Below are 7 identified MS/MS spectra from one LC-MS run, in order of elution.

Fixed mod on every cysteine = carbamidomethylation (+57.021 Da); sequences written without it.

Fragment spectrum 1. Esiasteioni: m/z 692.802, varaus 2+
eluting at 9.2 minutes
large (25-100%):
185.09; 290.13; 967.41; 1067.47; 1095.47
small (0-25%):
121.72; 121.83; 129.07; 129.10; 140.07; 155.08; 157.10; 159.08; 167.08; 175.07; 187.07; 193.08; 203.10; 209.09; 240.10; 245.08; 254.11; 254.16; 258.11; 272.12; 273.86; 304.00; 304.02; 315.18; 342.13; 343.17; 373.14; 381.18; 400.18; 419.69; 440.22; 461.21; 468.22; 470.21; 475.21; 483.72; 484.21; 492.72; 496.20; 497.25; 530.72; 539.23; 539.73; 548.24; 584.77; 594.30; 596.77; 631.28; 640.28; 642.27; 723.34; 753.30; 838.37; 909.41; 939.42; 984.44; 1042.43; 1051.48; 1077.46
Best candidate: GERPGPEDEQPSS - 0.99
PTMs: none; Formula: C55H85N17O25; Backbone bonds with an ion: 11 of 12; Protein: ATPase family AAA domain-containing protein 3C (ATAD3C, Q5T2N8); Residues: 399-411
Peak labels: 1095.47 [b10], 290.13 [y3], 185.09 [int(PS)], 1067.47 [a10], 967.41 [b9], 838.37 [b8], 343.17 [b3], 193.08 [y2], 157.10 [int(PS-CO)], 723.34 [b7], 272.12 [y3-H2O], 548.24 [b10²⁺], 484.21 [b9²⁺], 939.42 [a9], 496.20 [int(PGPED)], 245.08 [int(ED)], 596.77 [b11²⁺], 1077.46 [b10-H2O], 640.28 [b12²⁺], 497.25 [b5], 1042.43 [y10], 419.69 [b8²⁺], 167.08 [int(PS-H2O)], 400.18 [y4-H2O], 475.21 [b9-H2O²⁺], 258.11 [int(EQ)], 240.10 [int(EQ-H2O)], 631.28 [b12-H2O²⁺], 381.18 [int(PGPE)], 187.07 [b2], 315.18 [a3], 175.07 [y2-H2O], 539.73 [b10-NH3²⁺], 373.14 [int(DEQ)], 159.08 [a2], 440.22 [b4], 254.16 [int(RP)], 539.23 [b10-H2O²⁺], 155.08 [int(PG)], 594.30 [b6], 342.13 [int(PED)]

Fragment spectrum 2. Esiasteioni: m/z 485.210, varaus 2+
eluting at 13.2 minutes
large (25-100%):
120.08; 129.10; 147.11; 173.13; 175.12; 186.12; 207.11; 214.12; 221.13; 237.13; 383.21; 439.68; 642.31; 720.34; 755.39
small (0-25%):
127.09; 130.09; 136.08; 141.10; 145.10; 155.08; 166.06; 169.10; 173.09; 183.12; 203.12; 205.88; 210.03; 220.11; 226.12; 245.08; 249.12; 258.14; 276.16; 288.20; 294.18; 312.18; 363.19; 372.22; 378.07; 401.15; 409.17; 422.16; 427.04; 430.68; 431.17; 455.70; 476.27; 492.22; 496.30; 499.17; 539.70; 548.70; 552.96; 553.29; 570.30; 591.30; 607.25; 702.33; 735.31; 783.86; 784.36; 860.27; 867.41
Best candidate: SFQDMADR - 0.85; else another sequence or form - 0.15
PTMs: none; Formula: C39H60N12O15S; Backbone bonds with an ion: 4 of 7; Protein: Exocyst complex component 4 (EXOC4, Q96A65); Residues: 766-773
Peak labels: 120.08 [F immonium], 207.11 [a2], 175.12 [y1], 735.31 [y6], 492.22 [y4], 607.25 [y5]

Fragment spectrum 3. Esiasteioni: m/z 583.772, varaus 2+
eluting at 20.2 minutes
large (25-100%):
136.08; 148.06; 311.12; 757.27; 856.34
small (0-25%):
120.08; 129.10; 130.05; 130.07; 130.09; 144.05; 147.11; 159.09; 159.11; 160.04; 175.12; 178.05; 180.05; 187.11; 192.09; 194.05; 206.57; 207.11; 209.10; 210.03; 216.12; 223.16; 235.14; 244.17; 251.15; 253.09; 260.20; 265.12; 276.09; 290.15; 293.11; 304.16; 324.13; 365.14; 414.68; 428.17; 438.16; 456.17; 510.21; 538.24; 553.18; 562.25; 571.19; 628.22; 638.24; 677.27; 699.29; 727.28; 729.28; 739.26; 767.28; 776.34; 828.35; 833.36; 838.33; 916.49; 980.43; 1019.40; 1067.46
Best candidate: VSFGVDEEER - 0.90
PTMs: none; Formula: C49H75N13O20; Backbone bonds with an ion: 8 of 9; Protein: MICOS complex subunit MIC25 (CHCHD6, Q9BRQ6); Residues: 12-21
Peak labels: 120.08 [F immonium], 833.36 [y7], 980.43 [y8], 677.27 [y5], 175.12 [y1], 1067.46 [y9], 562.25 [y4], 159.11 [a2], 187.11 [b2], 776.34 [y6], 304.16 [y2]

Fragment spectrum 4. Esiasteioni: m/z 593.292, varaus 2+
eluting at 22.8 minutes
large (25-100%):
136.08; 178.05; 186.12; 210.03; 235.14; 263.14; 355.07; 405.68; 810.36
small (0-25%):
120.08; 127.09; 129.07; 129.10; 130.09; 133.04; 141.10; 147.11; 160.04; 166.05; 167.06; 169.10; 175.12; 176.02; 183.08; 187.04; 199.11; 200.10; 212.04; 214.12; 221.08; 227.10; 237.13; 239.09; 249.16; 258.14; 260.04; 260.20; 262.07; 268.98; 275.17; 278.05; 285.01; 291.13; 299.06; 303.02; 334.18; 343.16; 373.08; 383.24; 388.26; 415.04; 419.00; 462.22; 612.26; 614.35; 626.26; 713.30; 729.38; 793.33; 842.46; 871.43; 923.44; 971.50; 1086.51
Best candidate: VYLPTNCYR - 0.99
PTMs: only the fixed ones; Formula: C53H80N14O15S; Backbone bonds with an ion: 6 of 8; Protein: Probable inactive 1-aminocyclopropane-1-carboxylate synthase-like protein 2 (ACCSL, Q4AC99); Residues: 448-456
Peak labels: 810.36 [y6], 235.14 [a2], 263.14 [b2], 136.08 [Y immonium], 405.68 [y6²⁺], 923.44 [y7], 713.30 [y5], 175.12 [y1], 612.26 [y4], 133.04 [C(cam) immonium], 793.33 [y6-NH3], 462.22 [y7²⁺], 199.11 [int(PT)], 1086.51 [y8]

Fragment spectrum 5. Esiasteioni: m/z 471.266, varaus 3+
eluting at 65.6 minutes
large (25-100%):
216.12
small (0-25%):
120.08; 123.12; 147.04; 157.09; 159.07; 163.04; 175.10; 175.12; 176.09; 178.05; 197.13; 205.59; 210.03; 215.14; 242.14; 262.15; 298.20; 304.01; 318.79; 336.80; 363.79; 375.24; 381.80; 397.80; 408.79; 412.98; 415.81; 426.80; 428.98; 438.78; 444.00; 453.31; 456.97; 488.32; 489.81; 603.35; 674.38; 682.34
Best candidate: ELPPTSLADLISR - 0.90
PTMs: none; Formula: C62H106N16O21; Backbone bonds with an ion: 6 of 12; Protein: NACHT, LRR and PYD domains-containing protein 4 (NLRP4, Q96MN2); Residues: 195-207
Peak labels: 375.24 [y3], 603.35 [y5], 488.32 [y4], 262.15 [y2], 674.38 [y6], 215.14 [a2], 175.12 [y1]

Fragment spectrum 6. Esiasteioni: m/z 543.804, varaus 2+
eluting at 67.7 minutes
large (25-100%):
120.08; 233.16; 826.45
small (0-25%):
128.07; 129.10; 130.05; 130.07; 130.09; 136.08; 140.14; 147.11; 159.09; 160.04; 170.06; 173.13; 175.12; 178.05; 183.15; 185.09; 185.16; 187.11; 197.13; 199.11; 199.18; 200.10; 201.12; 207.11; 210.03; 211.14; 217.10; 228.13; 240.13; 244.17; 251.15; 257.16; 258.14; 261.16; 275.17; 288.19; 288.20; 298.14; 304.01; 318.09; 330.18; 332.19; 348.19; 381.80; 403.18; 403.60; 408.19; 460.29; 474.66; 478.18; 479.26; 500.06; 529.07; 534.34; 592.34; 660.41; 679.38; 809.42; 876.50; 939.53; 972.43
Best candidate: FLFSLFGQK - 0.99
PTMs: none; Formula: C55H79N11O12; Backbone bonds with an ion: 8 of 8; Protein: Aminoacyl tRNA synthase complex-interacting multifunctional protein 2 (AIMP2, Q13155); Residues: 216-224
Peak labels: 120.08 [F immonium], 233.16 [a2], 826.45 [y7], 261.16 [b2], 679.38 [y6], 479.26 [y4], 129.10 [y1-H2O], 332.19 [y3], 147.11 [y1], 330.18 [int(LFS-H2O)], 592.34 [y5], 130.09 [y1-NH3], 173.13 [int(SL-CO)], 348.19 [int(LFS)], 939.53 [y8], 275.17 [y2], 257.16 [y2-H2O], 201.12 [int(SL)], 258.14 [y2-NH3], 240.13 [y4²⁺], 809.42 [y7-NH3]

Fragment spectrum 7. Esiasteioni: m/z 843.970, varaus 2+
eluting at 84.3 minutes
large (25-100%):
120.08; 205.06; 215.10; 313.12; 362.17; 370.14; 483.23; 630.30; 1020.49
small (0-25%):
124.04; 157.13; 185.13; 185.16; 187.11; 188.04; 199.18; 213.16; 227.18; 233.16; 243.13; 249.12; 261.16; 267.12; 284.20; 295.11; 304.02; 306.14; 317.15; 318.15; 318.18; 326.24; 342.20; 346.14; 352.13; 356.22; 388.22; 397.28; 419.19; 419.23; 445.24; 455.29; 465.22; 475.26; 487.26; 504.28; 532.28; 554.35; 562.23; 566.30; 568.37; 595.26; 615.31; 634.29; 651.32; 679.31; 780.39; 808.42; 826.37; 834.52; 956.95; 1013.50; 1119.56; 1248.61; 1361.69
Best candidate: LVLLEVPDVFQQMR - 0.90
PTMs: none; Formula: C77H127N19O21S; Backbone bonds with an ion: 6 of 13; Protein: Tudor domain-containing protein 6 (TDRD6, O60522); Residues: 179-192
Peak labels: 1020.49 [y8], 120.08 [F immonium], 213.16 [b2], 326.24 [b3], 1119.56 [y9], 185.16 [a2], 1248.61 [y10], 808.42 [y6], 568.37 [b5], 1361.69 [y11]

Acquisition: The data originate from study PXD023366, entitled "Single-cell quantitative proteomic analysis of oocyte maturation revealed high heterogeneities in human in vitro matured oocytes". organism=Homo sapiens. Recorded for this sample: material: oocyte (single cell); time: metaphase II; treatment: in vitro maturation. Proteins were subjected to digestion with trypsin. MS/MS on Q Exactive HF, fragmentation by HCD.